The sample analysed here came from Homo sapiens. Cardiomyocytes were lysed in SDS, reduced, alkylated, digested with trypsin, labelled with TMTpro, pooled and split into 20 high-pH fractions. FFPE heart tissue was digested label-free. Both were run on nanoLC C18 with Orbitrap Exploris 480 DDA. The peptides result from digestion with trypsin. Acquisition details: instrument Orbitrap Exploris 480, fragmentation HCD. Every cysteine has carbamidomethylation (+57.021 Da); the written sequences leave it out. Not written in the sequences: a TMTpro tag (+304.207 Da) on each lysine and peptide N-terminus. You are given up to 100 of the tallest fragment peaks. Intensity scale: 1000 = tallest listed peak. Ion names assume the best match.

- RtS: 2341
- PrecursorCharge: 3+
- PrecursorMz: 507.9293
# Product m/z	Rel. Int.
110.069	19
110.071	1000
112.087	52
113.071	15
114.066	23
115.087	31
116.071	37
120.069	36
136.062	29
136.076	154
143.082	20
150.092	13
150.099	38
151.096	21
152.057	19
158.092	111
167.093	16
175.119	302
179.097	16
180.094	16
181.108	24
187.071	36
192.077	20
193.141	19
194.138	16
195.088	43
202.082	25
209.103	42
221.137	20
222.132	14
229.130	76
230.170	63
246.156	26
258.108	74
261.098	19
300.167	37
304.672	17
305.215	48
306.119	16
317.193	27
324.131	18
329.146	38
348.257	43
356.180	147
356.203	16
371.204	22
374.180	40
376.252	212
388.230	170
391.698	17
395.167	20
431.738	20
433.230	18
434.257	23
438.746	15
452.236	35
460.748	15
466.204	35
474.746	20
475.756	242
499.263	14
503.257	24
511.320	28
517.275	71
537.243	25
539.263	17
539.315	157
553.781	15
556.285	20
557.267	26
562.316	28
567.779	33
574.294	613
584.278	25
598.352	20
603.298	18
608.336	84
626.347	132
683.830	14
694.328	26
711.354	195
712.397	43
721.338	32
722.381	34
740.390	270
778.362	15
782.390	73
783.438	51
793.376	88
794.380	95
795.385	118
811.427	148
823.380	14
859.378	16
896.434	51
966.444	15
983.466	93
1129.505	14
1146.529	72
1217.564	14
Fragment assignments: 110.071 is imm(H); 574.294 is y6; 175.119 is y1; 740.390 is b4; 376.252 is b1; 711.354 is y7; 388.230 is y4; 539.315 is b2; 136.076 is imm(Y); 811.427 is b5; 356.180 is y7++; 626.347 is b3; 158.092 is y1-NH3; 983.466 is y10; 608.336 is b3-H2O; 229.130 is y2-NH3; 258.108 is internal GEA; 782.390 is y8; 1146.529 is y11; 517.275 is y5; 112.087 is imm(R-NH3); 896.434 is y9; 305.215 is whole tag; 712.397 is a4; 195.088 is internal HG; 348.257 is a1; 209.103 is internal AH; 329.146 is internal GEAA; 300.167 is y3-NH3; 187.071 is internal GE; 722.381 is b4-H2O; 567.779 is b8++; 115.087 is internal AA-CO; 511.320 is a2; 317.193 is y3; 694.328 is y7-NH3; 557.267 is y6-NH3; 246.156 is y2; 202.082 is internal SN; 503.257 is b7++; 181.108 is internal AH-CO; 371.204 is y4-NH3; 143.082 is internal AA; 395.167 is internal AHGE; 474.746 is b6++; 556.285 is y6-H2O; 598.352 is a3; 324.131 is internal HGE; 603.298 is b9++; 391.698 is y8++; 306.119 is internal HGE-H2O; 167.093 is internal HG-CO; 966.444 is y10-NH3; 1129.505 is y11-NH3; 499.263 is y5-H2O
Likeliest peptide: AYSNAHGEAAAR [99%]
Molecular formula: C58[13C]7H101N19[15N]2O21; Calculated mass: 1520.7656 Da; Precursor mass error: +0.3 ppm; Backbone bonds with an ion: 11 of 11; Order taken from the database: none